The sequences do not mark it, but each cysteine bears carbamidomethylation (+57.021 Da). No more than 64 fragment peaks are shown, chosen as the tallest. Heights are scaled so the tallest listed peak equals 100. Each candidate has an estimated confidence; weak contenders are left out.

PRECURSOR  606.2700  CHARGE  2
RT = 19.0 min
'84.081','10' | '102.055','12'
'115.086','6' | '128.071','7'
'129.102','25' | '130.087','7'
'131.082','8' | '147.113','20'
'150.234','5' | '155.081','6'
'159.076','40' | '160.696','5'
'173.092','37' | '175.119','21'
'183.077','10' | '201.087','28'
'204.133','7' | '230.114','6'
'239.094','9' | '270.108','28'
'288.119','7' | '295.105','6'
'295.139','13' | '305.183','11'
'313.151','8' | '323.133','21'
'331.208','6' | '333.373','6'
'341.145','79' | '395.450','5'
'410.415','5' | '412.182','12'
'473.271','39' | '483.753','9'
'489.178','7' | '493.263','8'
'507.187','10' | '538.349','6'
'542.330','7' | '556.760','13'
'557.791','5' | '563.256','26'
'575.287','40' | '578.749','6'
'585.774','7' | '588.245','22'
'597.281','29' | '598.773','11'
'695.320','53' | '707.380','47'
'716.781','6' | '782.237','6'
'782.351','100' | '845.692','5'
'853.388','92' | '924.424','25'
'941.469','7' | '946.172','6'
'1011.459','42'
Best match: EASAASSDTSSAK (probable, 90%)
Modified residues: none; Elemental formula: C46H78N14O24; Monoisotopic mass: 1210.5313 Da; Precursor error: -4.9 ppm; Backbone bonds with an ion: 8 of 12; Protein's organism: Homo sapiens; Measured neutral mass: 1210.525 Da; Stretches of unproven order: E1-A2, S7-D8, T9-S10, S11-A12
Marked peaks:
| m/z | ion |
|---|---|
| 84.081 | immonium K-NH3 |
| 102.055 | a1 |
| 129.102 | y1-H2O |
| 130.087 | y1-NH3 |
| 131.082 | internal AS-CO |
| 147.113 | y1 |
| 159.076 | internal AS |
| 173.092 | a2 |
| 183.077 | b2-H2O |
| 201.087 | b2 |
| 230.114 | internal ASA |
| 270.108 | b3-H2O |
| 288.119 | b3 |
| 305.183 | y3 |
| 341.145 | b4-H2O |
| 412.182 | b5-H2O |
| 493.263 | y5 |
| 695.320 | y7 |
| 782.351 | y8 |
| 853.388 | y9 |
| 924.424 | y10 |
| 1011.459 | y11 |

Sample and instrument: Species sampled: Homo sapiens. The sample: material: glioblastoma cell line cells. Which fragmentation method? HCD.